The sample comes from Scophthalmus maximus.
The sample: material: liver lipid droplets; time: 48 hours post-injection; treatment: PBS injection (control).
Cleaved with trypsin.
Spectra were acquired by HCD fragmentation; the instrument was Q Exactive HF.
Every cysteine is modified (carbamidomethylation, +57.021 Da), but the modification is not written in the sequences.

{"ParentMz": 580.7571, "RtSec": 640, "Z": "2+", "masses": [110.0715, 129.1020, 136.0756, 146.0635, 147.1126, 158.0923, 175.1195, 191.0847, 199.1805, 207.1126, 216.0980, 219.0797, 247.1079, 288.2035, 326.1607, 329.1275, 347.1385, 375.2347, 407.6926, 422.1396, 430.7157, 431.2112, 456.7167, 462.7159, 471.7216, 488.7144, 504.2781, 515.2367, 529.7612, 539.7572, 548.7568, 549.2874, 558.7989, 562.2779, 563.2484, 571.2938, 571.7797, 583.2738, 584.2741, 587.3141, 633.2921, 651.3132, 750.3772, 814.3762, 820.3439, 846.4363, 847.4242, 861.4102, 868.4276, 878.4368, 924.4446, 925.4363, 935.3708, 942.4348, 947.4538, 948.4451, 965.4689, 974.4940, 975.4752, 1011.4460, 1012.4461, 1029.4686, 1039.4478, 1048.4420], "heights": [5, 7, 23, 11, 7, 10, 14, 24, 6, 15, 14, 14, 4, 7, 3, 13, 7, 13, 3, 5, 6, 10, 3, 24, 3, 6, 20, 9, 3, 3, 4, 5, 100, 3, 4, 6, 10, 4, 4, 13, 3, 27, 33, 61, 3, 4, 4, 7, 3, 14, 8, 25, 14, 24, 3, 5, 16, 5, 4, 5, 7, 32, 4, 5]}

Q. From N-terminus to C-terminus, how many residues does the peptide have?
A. The peptide is 9 residues long.

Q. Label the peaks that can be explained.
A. 136.0756 is imm Y, 158.0923 is y(1)-NH3, 175.1195 is y(1), 191.0847 is a(2), 216.0980 is SQ internal, 219.0797 is b(2), 288.2035 is y(2), 326.1607 is y(5)++, 329.1275 is b(3)-H2O, 347.1385 is b(3), 375.2347 is y(3), 407.6926 is y(6)++, 462.7159 is y(7)-H2O++, 471.7216 is y(7)++, 504.2781 is y(4), 515.2367 is y(8)++, 548.7568 is precursor-CH4SO++, 587.3141 is y(5)-CH4SO, 651.3132 is y(5), 750.3772 is y(6)-CH4SO, 814.3762 is y(6), 878.4368 is y(7)-CH4SO, 942.4348 is y(7), 965.4689 is y(8)-CH4SO, 1012.4461 is y(8)-NH3, 1029.4686 is y(8)

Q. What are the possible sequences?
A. MSQYM(ox)ESLR (prob. 0.99)